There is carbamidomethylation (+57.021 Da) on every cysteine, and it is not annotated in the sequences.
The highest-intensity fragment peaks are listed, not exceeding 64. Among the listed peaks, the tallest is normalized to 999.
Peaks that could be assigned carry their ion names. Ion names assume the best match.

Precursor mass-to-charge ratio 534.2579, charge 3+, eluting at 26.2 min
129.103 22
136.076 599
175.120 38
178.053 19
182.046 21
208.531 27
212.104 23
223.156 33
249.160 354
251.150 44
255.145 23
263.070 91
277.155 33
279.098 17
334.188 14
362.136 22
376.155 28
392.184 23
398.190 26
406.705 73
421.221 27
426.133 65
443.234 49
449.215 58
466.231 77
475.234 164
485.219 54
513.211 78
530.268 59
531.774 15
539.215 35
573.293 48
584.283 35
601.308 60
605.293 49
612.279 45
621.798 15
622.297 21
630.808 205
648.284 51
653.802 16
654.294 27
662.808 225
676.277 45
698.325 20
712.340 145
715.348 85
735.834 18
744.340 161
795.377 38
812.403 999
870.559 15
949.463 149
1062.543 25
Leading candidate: no peptide assigned

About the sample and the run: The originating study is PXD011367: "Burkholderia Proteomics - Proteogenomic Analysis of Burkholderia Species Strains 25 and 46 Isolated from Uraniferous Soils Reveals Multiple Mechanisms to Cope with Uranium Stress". Derived from Burkholderia sp. H5.7(2011). Sample conditions: strain: SRS-46; genome: SAMN08567954; material: cells; treatment: untreated (no uranium); dose: 0 µM uranium; time: 1 day; medium: 4 M medium with 0.04% yeast extract. The digesting enzyme was trypsin. Acquisition instrument: Q Exactive.